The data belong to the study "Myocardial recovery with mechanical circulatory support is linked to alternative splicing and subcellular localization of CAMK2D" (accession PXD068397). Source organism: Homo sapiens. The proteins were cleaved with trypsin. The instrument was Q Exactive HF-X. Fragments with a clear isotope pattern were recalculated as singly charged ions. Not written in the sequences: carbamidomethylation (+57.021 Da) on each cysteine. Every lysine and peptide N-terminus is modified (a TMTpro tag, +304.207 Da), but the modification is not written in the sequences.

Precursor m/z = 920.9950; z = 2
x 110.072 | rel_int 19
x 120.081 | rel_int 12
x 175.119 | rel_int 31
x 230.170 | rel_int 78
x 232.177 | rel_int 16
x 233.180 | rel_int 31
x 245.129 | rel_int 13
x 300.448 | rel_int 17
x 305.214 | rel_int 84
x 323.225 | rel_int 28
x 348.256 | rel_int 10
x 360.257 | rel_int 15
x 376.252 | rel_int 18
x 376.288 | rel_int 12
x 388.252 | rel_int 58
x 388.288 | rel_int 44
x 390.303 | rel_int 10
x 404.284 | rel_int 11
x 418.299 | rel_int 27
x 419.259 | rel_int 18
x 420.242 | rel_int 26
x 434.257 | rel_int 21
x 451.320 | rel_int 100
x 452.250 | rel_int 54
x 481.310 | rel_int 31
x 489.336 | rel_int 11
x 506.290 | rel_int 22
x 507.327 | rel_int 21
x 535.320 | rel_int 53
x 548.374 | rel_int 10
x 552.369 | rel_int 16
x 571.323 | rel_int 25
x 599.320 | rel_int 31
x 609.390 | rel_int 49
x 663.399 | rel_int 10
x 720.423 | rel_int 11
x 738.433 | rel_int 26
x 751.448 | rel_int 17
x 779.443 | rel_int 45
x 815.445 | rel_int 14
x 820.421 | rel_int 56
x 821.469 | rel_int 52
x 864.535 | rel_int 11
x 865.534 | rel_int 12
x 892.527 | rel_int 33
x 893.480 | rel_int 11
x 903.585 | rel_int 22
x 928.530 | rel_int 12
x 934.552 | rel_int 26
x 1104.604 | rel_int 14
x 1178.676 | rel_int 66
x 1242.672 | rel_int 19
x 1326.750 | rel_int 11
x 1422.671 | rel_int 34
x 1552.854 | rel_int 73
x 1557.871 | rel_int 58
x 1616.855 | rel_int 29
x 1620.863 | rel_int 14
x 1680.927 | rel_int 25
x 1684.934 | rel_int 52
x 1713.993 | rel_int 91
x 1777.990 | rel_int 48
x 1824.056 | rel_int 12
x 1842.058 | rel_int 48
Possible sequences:
  M[Oxidation]FPFIM[Oxidation]EGTK | near certain, 99%
Modifications: oxidation on M1 and oxidation on M6; Formula: C72[13C]14H135N13[15N]4O22S2; Theoretical neutral mass: 1839.9760 Da; Error: -0.3 ppm; Share of listed intensity explained: 36%; Protein match: Cytoskeleton-associated protein 5 (CKAP5, Q14008); Measured neutral mass: 1839.975 Da; Order taken from the database: P3-M6
Matched peaks: 120.081 (imm. F); 305.214 (intact tag); 451.320 (y1); 452.250 (b1); 535.320 (b2-64); 552.369 (y2); 571.323 (a2); 599.320 (b2); 609.390 (y3); 720.423 (y4-18); 738.433 (y4); 779.443 (b4-64); 821.469 (y5-64); 892.527 (b5-64); 934.552 (y6-64); 1178.676 (y8-64); 1242.672 (y8)